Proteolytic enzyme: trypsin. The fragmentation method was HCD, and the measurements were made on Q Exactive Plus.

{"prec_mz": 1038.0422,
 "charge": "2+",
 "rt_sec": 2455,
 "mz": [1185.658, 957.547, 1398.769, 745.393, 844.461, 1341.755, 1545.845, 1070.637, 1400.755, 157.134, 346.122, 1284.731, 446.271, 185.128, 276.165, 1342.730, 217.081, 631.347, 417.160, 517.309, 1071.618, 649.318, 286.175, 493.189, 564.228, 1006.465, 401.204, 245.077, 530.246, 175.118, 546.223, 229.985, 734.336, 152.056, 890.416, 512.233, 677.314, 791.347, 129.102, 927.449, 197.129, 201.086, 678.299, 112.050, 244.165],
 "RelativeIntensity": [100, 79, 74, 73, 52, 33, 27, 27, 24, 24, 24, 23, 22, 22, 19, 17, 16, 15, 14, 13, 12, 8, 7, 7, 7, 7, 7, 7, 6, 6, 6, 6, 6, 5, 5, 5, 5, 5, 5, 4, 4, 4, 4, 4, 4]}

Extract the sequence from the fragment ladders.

The precursor at m/z 1038.0422 with charge 2+ has a neutral mass of 2074.070 Da.

y ladder, starting at 19.018 for water plus a proton, read from the C-terminus:
y1 175.118: +156.100 = R
y2 276.165: +101.047 = T
y4 446.271: +170.106 = a gap that may be A + V, or G + L/I (this step gives no order)
y5 517.309: +71.038 = A
y6 631.347: +114.038 = N
y7 745.393: +114.046 = N
y8 844.461: +99.068 = V
y9 957.547: +113.086 = L/I
y10 1070.637: +113.090 = L/I
y11 1185.658: +115.021 = D
y12 1284.731: +99.073 = V
y13 1341.755: +57.024 = G
y14 1398.769: +57.014 = G
y15 1545.845: +147.076 = F
From the end of the y ladder to the whole peptide (MH+): 529.23 = residues not identified by this step

The b ladder begins at 1.007 (a proton) and is read from the N-terminus:
b2 185.128: +184.121 = a gap that may be A + L/I (this step gives no order)
b3 286.175: +101.047 = T
b4 401.204: +115.029 = D
b5 530.246: +129.042 = E
b6 677.314: +147.068 = F
b7 734.336: +57.022 = G
b8 791.347: +57.011 = G
b9 890.416: +99.069 = V

The steps fix <gap 184.121>TDEFGGVDLLVNNA<gap 170.106>TR, where a mass stands for residues that they leave open. Read L as L or I.

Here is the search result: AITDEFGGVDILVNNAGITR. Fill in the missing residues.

- AI: calculated 184.121, observed 184.121
- GI: calculated 170.106, observed 170.106
Whole peptide: calculated 2074.069 Da, measured 2074.070.

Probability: 0.99
Fragment matches: 1185.658 is y11+; 957.547 is y9+; 1398.769 is y14+; 745.393 is y7+; 844.461 is y8+; 1341.755 is y13+; 1545.845 is y15+; 1070.637 is y10+; 157.134 is a2+; 346.122 is internal-TDE; 1284.731 is y12+; 446.271 is y4+; 185.128 is b2+; 276.165 is y2+; 217.081 is internal-TD; 631.347 is y6+; 517.309 is y5+; 649.318 is a6+; 286.175 is b3+; 493.189 is internal-TDEF; 401.204 is b4+; 245.077 is internal-DE; 530.246 is b5+; 175.118 is y1+; 734.336 is b7+; 890.416 is b9+; 512.233 is b5-H2O+; 677.314 is b6+; 791.347 is b8+